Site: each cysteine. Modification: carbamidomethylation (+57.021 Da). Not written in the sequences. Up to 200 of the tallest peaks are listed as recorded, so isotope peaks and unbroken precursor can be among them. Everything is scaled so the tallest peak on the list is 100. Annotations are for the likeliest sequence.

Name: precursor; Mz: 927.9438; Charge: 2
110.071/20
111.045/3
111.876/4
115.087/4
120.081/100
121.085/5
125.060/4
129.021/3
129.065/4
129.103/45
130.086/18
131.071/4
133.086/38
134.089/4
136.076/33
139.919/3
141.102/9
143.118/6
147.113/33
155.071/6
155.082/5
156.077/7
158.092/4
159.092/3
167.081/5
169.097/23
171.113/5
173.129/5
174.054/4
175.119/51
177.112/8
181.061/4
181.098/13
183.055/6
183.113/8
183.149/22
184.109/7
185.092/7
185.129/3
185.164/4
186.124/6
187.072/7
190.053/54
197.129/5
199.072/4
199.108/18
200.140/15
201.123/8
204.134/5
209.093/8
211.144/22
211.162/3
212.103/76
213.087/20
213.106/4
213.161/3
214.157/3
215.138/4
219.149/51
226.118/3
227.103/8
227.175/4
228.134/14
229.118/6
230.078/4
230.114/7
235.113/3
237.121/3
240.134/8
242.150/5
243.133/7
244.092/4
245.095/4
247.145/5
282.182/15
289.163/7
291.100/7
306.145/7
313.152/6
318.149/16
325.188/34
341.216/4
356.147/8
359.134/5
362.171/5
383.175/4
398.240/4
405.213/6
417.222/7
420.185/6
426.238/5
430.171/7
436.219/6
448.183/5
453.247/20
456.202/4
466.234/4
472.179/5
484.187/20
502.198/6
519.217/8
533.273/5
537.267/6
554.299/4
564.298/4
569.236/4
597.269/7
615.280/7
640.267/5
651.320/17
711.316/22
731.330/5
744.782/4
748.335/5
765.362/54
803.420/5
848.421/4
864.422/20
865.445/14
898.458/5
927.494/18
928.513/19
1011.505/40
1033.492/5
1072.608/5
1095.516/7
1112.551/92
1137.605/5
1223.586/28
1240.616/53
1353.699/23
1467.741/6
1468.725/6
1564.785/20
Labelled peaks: 120.081 imm. F | 121.085 imm. F isotope | 158.092 y(1)-NH3 | 171.113 internal TP-CO | 175.119 y(1) | 181.098 internal TP-H2O | 184.109 internal PN-CO | 190.053 b(1) | 199.108 internal TP | 200.140 internal NL-CO | 212.103 internal PN | 213.106 internal PN isotope | 214.157 internal LQ-CO | 219.149 internal FV-CO | 227.103 b(2)-CH4SO | 228.134 internal NL | 230.114 internal QT | 242.150 internal LQ | 247.145 internal FV | 289.163 y(2) | 291.100 b(2) | 313.152 internal TPN | 325.188 internal PNL | 417.222 y(3) | 426.238 internal TPNL | 453.247 internal PNLQ | 484.187 b(4)-H2O | 502.198 b(4) | 554.299 internal PNLQT | 564.298 y(4) | 597.269 b(5)-H2O | 615.280 b(5) | 651.320 y(5) | 748.335 y(6)-NH3 | 765.362 y(6) | 864.422 y(7) | 1011.505 y(8) | 1095.516 y(9)-NH3 | 1112.551 y(9) | 1223.586 y(10)-NH3 | 1240.616 y(10) | 1353.699 y(11) | 1467.741 y(12) | 1564.785 y(13)
Peptide: [Acetyl]-M[Oxidation]TPNLQTFVNSFQNR
P(correct): 99%
Mods: acetylation on the N-terminus and oxidation on M1 | Elemental formula: C80H123N23O26S | Precursor mass error: +0.0 ppm | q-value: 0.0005 | Observed mass: 1853.873 Da

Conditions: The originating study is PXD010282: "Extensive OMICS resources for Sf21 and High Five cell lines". The study covers Spodoptera frugiperda and Trichoplusia ni. Sample details: strain: Sf21; material: cells; extract: tryptic peptides, high pH reversed-phase prefractionated; method: MaxQuant Andromeda peak list, HCD FTMS. Protease for the digest: trypsin. Fragment m/z values are singly charged equivalents where a charge could be assigned, and as recorded otherwise.